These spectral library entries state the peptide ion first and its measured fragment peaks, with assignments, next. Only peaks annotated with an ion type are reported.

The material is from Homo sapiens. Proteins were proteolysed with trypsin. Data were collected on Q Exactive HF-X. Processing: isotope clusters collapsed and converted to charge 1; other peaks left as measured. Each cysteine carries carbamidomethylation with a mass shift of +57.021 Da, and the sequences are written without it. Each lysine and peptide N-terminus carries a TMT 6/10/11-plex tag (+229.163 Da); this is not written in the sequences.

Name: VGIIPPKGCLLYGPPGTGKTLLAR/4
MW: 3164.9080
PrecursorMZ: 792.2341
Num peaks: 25
136.076 13 imm Y
175.120 29 y1
230.171 100 tag ion
301.245 14 a1
329.240 16 b1
386.261 18 b2
471.350 12 a3
499.346 44 b3
584.435 5 a4
612.430 44 b4
1163.796 7 b7
1242.778 14 y10
1339.830 30 y11
1380.849 13 b9
1396.852 28 y12
1465.939 8 a10
1493.933 17 b10
1559.915 6 y13
1607.018 17 b11
1673.000 7 y14
1770.083 8 b12
1827.105 10 b13
2457.447 13 y19
2554.502 75 y20
2667.587 6 y21
Match probability: 0.99

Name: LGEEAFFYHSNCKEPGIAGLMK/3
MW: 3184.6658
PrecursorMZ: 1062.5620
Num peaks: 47
110.071 12 imm H
120.081 7 imm F
136.076 4 imm Y
230.171 100 tag ion
315.260 14 a1
343.255 16 b1
376.277 29 y1
400.276 7 b2
501.325 6 a3
507.317 17 y2
529.320 14 b3
620.402 4 y3
630.368 5 a4
658.363 19 b4
677.423 18 y4
701.405 5 a5
729.400 18 b5
748.461 20 y5
848.474 6 a6
876.469 22 b6
918.567 5 y7
995.543 5 a7
1015.620 45 y8
1023.538 21 b7
1056.896 4 prec-NH3+++
1144.662 6 y9
1158.606 4 a8
1186.602 16 b8
1323.660 8 b9
1501.922 4 y10
1661.953 4 y11
1775.998 5 y12
1863.029 15 y13
2000.088 9 y14
2014.040 6 a13
2042.027 9 b13
2143.074 12 a14
2163.153 5 y15
2171.070 20 b14
2310.222 5 y16
2325.143 7 b16
2410.232 5 a17
2438.224 4 b17
2509.265 3 b18
2566.284 5 b19
2843.428 5 y21
3185.682 74 prec
Match probability: 0.99